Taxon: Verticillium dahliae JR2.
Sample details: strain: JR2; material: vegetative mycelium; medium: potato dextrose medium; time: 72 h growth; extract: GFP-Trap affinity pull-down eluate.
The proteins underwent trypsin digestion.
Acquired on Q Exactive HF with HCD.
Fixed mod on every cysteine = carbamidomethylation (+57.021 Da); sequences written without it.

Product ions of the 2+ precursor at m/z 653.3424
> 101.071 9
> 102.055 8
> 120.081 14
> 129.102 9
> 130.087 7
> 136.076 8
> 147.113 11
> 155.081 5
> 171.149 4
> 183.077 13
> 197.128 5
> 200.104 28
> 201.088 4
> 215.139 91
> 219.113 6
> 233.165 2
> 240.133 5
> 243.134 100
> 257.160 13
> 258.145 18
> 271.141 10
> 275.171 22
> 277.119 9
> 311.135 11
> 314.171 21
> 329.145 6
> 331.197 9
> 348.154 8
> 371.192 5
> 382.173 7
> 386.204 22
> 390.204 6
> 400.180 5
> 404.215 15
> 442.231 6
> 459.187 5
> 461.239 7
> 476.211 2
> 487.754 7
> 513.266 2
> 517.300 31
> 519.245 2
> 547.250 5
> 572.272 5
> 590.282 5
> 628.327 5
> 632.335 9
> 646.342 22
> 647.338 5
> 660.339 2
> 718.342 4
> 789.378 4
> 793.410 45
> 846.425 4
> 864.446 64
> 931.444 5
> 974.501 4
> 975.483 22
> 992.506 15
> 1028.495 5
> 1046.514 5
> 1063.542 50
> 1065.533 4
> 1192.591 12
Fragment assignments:
y1 +K: 147.113
y2 +Q: 275.171
y3 +E: 404.215
y4 +L: 517.300
y5 +E: 646.342
y6 +F: 793.410
y7 +A: 864.446
y8 +Q: 992.506
y9 +A: 1063.542
y10 +E: 1192.591
b2 +LE: 243.134
b3 +A: 314.171
b4 +Q: 442.231
b5 +A: 513.266
b6 +F: 660.339
b7 +E: 789.378
y1-H2O: 129.102
y1-NH3: 130.087
y2-H2O: 257.160
y2-NH3: 258.145
y3-H2O: 386.204
y5-H2O: 628.327
y8-H2O: 974.501
y8-NH3: 975.483
y8-H2O²⁺: 487.754
y9-NH3: 1046.514
a2: 215.139
internal EA-H2O: 183.077
internal AQ: 200.104
internal EA: 201.088
internal AF: 219.113
internal AQA: 271.141
internal FE: 277.119
internal EAQ-H2O: 311.135
internal EAQ: 329.145
internal AFE: 348.154
internal LEQ: 371.192
internal FEL: 390.204
internal EAQA: 400.180
internal AFEL: 461.239
internal QAFE: 476.211
internal FELE: 519.245
immonium Q: 101.071
immonium E: 102.055
immonium F: 120.081
Interpretation: LEAQAFELEQK (confidence 0.99)
Error: +6.9 ppm
Bonds covered: 10 of 10
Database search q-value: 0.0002
From protein: ATP synthase subunit 4 (BJF96_g2123, A0A2J8DAR9)
Species: Verticillium dahliae
Neutral mass: 1304.670 Da
Order taken from the database: none